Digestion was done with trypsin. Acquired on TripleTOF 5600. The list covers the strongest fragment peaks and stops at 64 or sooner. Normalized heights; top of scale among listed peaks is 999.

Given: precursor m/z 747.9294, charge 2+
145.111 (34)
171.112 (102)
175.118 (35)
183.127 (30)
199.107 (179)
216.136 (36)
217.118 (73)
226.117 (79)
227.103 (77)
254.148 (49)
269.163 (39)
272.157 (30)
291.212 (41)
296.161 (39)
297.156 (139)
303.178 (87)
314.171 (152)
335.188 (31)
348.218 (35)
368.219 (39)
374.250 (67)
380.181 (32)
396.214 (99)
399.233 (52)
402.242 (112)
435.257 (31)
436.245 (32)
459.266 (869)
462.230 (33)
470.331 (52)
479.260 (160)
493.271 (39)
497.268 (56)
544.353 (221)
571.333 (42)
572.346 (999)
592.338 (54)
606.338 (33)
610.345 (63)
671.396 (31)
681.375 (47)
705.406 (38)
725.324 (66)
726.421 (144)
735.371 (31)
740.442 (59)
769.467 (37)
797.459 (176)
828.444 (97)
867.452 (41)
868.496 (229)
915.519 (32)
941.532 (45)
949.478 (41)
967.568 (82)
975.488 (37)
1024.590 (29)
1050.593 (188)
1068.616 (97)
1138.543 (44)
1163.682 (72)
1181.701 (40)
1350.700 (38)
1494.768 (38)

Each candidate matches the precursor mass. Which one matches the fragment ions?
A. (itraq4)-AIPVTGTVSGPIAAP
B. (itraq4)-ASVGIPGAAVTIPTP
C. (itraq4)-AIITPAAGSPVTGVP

Answer: B, (itraq4)-ASVGIPGAAVTIPTP. For the b and y ions, the match counts are 0 for A, 12 for B and 1 for C.

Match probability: 99%
Fragment annotation: 217.12 = y2 | 314.17 = y3 | 303.18 = b2 | 402.24 = b3 | 459.27 = b4 | 572.35 = b5 | 726.42 = b7 | 797.46 = b8 | 868.50 = b9 | 967.57 = b10 | 1068.62 = b11 | 1181.70 = b12 | 199.11 = y2-H2O | 296.16 = y3-H2O | 1050.59 = b11-H2O | 1163.68 = b12-H2O | 374.25 = a3 | 544.35 = a5 | 769.47 = a8 | 171.11 = int. GI | 226.12 = int. PGA | 254.15 = int. AVT-H2O | 272.16 = int. AVT | 297.16 = int. PGAA | 497.27 = int. PGAAVT